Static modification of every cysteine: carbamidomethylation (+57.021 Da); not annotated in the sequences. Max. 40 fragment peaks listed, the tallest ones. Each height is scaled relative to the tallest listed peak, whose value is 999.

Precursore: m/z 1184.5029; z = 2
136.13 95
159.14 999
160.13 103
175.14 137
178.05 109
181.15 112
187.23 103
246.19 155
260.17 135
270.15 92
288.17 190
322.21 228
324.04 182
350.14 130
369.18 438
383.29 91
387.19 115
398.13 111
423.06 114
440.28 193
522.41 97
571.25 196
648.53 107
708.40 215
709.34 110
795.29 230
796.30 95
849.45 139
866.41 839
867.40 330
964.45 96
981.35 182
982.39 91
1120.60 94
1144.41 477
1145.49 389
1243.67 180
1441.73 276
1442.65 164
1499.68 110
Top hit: VTWYCCGPTVYDASHMGHAR, probability 99%
PTMs: only the fixed ones; Cleavages seen: 13 of 19; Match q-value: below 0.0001; From protein: Cysteine--tRNA ligase, cytoplasmic (CARS1, P49589); Organism: Homo sapiens; Neutral mass: 2366.991 Da
Peak labels: 136.13 [immonium Y], 159.14 [immonium W], 175.14 [y1], 246.19 [y2], 369.18 [b3-H2O], 383.29 [y3], 387.19 [b3], 440.28 [y4], 571.25 [y5], 708.40 [y6], 709.34 [y6 iso1], 795.29 [y7], 796.30 [y7 iso1], 849.45 [y8-NH3], 866.41 [y8], 867.40 [y8 iso1], 964.45 [y9-NH3], 981.35 [y9], 982.39 [y9 iso1], 1144.41 [y10], 1145.49 [y10 iso1], 1243.67 [y11], 1441.73 [y13], 1442.65 [y13 iso1]

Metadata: organism=Homo sapiens. Conditions of this sample: run type: fraction series; strain: HCCLM3; material: cultured cells; health: hepatocellular carcinoma; medium: DMEM with 10% fetal bovine serum; extract: whole-cell lysate tryptic peptides, high-pH reversed-phase fractionated; fraction: 5. For digestion, trypsin was used. Instrument and fragmentation method: Q Exactive HF, HCD. Fragment masses are of low resolution, good to about 0.5 m/z.